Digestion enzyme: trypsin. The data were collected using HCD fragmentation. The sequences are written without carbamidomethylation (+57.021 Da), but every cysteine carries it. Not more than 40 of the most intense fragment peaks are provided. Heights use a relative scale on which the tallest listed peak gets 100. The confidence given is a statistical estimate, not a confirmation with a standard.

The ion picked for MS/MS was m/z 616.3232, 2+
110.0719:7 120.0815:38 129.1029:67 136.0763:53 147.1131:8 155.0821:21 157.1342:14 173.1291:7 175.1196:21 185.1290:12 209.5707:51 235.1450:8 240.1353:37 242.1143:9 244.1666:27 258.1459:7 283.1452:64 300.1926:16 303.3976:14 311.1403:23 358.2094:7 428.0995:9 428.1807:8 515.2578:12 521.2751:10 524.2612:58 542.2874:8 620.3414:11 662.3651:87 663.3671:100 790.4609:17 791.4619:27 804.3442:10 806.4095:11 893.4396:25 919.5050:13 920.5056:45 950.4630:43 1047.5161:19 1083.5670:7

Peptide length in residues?
Number of residues: 12.

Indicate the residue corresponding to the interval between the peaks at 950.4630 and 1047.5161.
Subtraction gives 97.0531, which matches the residue mass of proline (P) (97.0528).

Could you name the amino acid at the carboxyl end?
K, that is, lysine.

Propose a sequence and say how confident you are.
LAPGSGEVYNPK (confidence 99%)

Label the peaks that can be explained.
129.1029: y1-18
524.2612: y10(2+)
136.0763: immonium Y
950.4630: y9
244.1666: y2
893.4396: y8
1047.5161: y10
157.1342: a2
185.1290: b2
515.2578: y10-18(2+)
620.3414: y5
806.4095: y7
521.2751: y4
242.1143: internal-PGS
147.1131: y1
428.1807: internal-PGSGE
358.2094: y3

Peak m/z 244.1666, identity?
m/z 244.1666, ion y2, the last 2 residues (PK), charge 1+.